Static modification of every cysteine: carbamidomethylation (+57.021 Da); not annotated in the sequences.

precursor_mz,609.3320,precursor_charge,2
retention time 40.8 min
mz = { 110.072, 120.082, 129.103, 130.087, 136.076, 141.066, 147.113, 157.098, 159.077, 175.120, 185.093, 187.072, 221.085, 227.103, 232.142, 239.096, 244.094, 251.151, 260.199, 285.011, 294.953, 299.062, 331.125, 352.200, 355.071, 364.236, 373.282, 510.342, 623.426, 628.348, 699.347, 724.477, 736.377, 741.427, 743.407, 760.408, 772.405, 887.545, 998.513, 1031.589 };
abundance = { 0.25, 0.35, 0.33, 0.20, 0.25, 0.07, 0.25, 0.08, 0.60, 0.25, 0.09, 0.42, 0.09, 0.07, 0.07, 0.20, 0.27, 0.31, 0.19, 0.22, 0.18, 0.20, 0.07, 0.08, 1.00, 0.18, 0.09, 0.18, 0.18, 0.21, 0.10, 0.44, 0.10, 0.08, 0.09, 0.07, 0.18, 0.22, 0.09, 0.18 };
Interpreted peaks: y1 147.113 | y2 260.199 | y3 373.282 | y4 510.342 | y5 623.426 | y6 724.477 | y7 887.545 | y9 1031.589 | b2 187.072 | b3 244.094 | b4 331.125 | y1-H2O 129.103 | y1-NH3 130.087 | a2 159.077 | LH internal 251.151 | TLH internal 352.200 | LHI internal 364.236 | imm H 110.072 | imm Y 136.076
Putative peptide: DAGSYTLHIIK
Estimated confidence: confident
Modifications: none; Matched intensity: 55%; Neutral mass: 1216.649 Da; Stretches of unproven order: D1-A2

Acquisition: Species: Homo sapiens. The experiment used HCD for fragmentation.